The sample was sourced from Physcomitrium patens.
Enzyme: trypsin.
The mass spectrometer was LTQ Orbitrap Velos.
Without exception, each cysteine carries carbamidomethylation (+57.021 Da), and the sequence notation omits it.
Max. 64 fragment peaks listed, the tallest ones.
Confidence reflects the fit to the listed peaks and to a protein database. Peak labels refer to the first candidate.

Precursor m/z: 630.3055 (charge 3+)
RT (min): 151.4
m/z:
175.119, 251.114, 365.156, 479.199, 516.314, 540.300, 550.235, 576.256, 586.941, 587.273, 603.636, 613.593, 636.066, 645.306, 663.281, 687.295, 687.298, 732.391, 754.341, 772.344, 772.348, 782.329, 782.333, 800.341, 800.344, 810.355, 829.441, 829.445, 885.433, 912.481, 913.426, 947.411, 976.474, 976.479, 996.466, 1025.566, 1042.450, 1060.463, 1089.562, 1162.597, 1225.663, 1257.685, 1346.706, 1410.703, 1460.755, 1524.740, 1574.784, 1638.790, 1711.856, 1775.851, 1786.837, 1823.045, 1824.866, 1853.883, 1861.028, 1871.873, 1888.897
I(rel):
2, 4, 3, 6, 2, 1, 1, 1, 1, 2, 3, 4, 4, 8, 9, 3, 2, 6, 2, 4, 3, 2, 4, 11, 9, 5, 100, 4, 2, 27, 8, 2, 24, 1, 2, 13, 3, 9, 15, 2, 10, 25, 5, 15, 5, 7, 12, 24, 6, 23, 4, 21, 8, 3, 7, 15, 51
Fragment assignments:
175.119: y1 +R
516.314: y4 +LID
732.391: y6 +SE
829.441: y7 +P
976.479: y8 +M(ox)
1089.562: y9 +L
1410.703: y12 +PSH
1524.740: y13 +N
1638.790: y14 +N
1775.851: y15 +H
251.114: b2 +(ac)-AH
365.156: b3 +N
479.199: b4 +N
576.256: b5 +P
663.281: b6 +S
800.344: b7 +H
913.426: b8 +L
1060.463: b9 +M(ox)
687.298: b12(2+) +PSE
912.481: y8-CH4SO
1025.566: y9-CH4SO
1346.706: y12-CH4SO
1460.755: y13-CH4SO
1574.784: y14-CH4SO
1711.856: y15-CH4SO
782.333: b7-H2O
996.466: b9-CH4SO
1042.450: b9-H2O
772.348: a7
885.433: a8
1888.897: prec
540.300: int(PSELI)
Best candidate: (ac)-AHNNPSHLM(ox)PSELIDR [confident, 99%]
PTMs: acetylation on the N-terminus and oxidation on M9; Molecular formula: C79H125N25O27S; Calculated monoisotopic mass: 1887.8897 Da; Precursor error: +2.6 ppm; Explained intensity: 68%; Bonds covered: 12 of 15; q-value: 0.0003; Observed mass: 1887.895 Da; Residues whose order the peaks leave open: S11-E12, L13-D15